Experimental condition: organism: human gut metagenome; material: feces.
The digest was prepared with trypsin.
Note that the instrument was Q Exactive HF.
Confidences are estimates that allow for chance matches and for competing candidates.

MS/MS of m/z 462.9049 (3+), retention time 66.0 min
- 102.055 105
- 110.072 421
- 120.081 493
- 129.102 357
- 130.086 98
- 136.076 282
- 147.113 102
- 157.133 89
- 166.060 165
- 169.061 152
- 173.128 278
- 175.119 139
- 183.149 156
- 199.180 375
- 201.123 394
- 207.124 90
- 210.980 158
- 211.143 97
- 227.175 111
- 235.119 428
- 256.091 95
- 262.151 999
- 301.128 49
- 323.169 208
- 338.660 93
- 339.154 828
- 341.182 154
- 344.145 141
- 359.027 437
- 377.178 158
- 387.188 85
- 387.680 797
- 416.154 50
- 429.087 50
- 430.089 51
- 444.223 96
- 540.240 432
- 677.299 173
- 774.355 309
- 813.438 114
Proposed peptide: EGSLLLPHYN[Deamidated]SR - 0.50 / EGSILLPHYN[Deamidated]SR - 0.50
I/L variants: identical fragment masses.
Measured neutral mass: 1385.693 Da
Labelled peaks, assuming the first: 262.151: y2, 339.154: y5(2+), 387.680: y6(2+), 540.240: y4, 235.119: int PH, 110.072: H immonium, 201.123: int SL, 199.180: int LL-CO, 774.355: y6, 136.076: Y immonium, 173.128: int SL-CO, 677.299: y5, 377.178: y3, 183.149: int LP-CO, 169.061: b2-H2O, 175.119: y1, 227.175: int LL, 102.055: a1, 211.143: int LP, 444.223: y7(2+), 256.091: b3-H2O, 207.124: int PH-CO, 387.188: b4, 416.154: int HYN[Deamidated], 301.128: int HY